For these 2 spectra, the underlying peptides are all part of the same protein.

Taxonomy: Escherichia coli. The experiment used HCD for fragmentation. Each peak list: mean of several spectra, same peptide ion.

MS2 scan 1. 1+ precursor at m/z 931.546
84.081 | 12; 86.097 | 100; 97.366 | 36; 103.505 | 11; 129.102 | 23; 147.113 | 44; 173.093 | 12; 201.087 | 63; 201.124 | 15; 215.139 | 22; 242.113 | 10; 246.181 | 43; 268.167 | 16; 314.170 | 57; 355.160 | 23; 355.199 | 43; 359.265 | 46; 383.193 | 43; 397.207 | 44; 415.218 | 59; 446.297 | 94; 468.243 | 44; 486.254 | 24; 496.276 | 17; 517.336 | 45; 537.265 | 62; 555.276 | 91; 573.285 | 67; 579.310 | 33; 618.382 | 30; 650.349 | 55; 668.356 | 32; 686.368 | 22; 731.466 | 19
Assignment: AEITASLVK (99%)
Matched peaks: 147.113 -> y1, 246.181 -> y2, 359.265 -> y3, 446.297 -> y4, 517.336 -> y5, 618.382 -> y6, 731.466 -> y7, 201.087 -> b2, 314.170 -> b3, 415.218 -> b4, 486.254 -> b5, 573.285 -> b6, 686.368 -> b7, 129.102 -> y1-H2O, 397.207 -> b4-H2O, 468.243 -> b5-H2O, 555.276 -> b6-H2O, 668.356 -> b7-H2O, 173.093 -> a2, 201.124 -> internal-SL, 215.139 -> internal-IT, 84.081 -> imm K-NH3, 86.097 -> imm L/I

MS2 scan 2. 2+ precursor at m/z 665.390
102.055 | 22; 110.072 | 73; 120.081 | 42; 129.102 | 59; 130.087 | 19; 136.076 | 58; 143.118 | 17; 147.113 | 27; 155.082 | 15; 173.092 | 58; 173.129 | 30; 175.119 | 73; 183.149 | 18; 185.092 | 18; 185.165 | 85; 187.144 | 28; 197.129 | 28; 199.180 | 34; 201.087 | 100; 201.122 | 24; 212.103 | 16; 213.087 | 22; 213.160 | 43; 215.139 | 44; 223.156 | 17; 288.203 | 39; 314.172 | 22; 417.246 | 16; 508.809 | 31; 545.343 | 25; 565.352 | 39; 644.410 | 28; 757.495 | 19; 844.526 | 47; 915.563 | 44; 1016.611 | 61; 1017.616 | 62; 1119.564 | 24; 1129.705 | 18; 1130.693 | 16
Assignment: AEITASLVKELR (99%)
Matched peaks: 175.119 -> y1, 288.203 -> y2, 417.246 -> y3, 545.343 -> y4, 644.410 -> y5, 757.495 -> y6, 844.526 -> y7, 915.563 -> y8, 1016.611 -> y9, 508.809 -> y9²⁺, 1129.705 -> y10, 565.352 -> y10²⁺, 201.087 -> b2, 314.172 -> b3, 173.092 -> a2, 173.129 -> internal-SL-CO, 185.165 -> internal-LV-CO, 187.144 -> internal-IT-CO, 197.129 -> internal-IT-H2O, 201.122 -> internal-SL, 213.160 -> internal-LV, 215.139 -> internal-IT, 102.055 -> imm E, 1017.616 -> y9 iso1, 1130.693 -> y10 iso1

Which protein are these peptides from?
Elongation factor Ts (tsf, P0A6P1).

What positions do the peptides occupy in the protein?
AEITASLVK (2-10), AEITASLVKELR (2-13).

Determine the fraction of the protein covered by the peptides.
12/283 residues (4%).